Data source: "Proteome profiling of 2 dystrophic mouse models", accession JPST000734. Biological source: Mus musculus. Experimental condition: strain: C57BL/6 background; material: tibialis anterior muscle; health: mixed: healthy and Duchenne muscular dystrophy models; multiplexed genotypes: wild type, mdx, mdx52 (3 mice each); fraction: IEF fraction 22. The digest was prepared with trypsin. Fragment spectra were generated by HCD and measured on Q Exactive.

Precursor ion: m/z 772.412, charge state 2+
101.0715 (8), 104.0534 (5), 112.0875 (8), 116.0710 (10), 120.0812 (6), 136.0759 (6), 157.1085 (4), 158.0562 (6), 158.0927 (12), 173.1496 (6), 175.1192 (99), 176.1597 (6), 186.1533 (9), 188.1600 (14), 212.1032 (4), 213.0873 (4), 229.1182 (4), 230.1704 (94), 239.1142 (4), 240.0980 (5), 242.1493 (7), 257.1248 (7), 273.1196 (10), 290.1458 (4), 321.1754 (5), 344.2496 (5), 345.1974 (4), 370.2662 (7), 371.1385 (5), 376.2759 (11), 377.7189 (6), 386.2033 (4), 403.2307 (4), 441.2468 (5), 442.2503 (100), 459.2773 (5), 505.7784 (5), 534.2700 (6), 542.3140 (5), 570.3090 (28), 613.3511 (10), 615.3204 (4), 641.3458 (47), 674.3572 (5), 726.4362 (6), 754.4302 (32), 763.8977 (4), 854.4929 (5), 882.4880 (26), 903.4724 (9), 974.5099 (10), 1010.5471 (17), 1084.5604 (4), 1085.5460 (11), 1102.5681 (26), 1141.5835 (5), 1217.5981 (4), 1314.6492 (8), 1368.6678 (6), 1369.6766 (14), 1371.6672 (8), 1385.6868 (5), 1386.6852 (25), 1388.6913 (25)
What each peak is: 175.1192 -> y1 +R; 290.1458 -> y2 +D; 403.2307 -> y3 +L; 534.2700 -> y4 +M; 903.4724 -> y7 +LQQ; 974.5099 -> y8 +A; 1102.5681 -> y9 +Q; 1217.5981 -> y10 +D; 442.2503 -> b2 +(+229.16)-PD; 570.3090 -> b3 +Q; 641.3458 -> b4 +A; 754.4302 -> b5 +L; 882.4880 -> b6 +Q; 1010.5471 -> b7 +Q; 1141.5835 -> b8 +M; 157.1085 -> y1-H2O; 158.0927 -> y1-NH3; 273.1196 -> y2-NH3; 386.2033 -> y3-NH3; 1084.5604 -> y9-H2O; 1085.5460 -> y9-NH3; 542.3140 -> a3; 613.3511 -> a4; 726.4362 -> a5; 854.4929 -> a6; 763.8977 -> prec-NH3 2+; 229.1182 -> int(LD); 242.1493 -> int(LQ); 257.1248 -> int(QQ); 441.2468 -> int(QALQ); 101.0715 -> immonium Q; 104.0534 -> immonium M; 112.0875 -> immonium R-NH3; 230.1704 -> whole tag
Matches:
  (+229.16)-PDQALQQMLDR	99%
Modifications: a TMT 6/10/11-plex tag on the N-terminus; Calculated monoisotopic mass: 1542.8027 Da; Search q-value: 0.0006; Protein match: E3 ubiquitin-protein ligase MARCHF5 (Marchf5, Q3KNM2); Location: 2-12; Observed mass: 1542.809 Da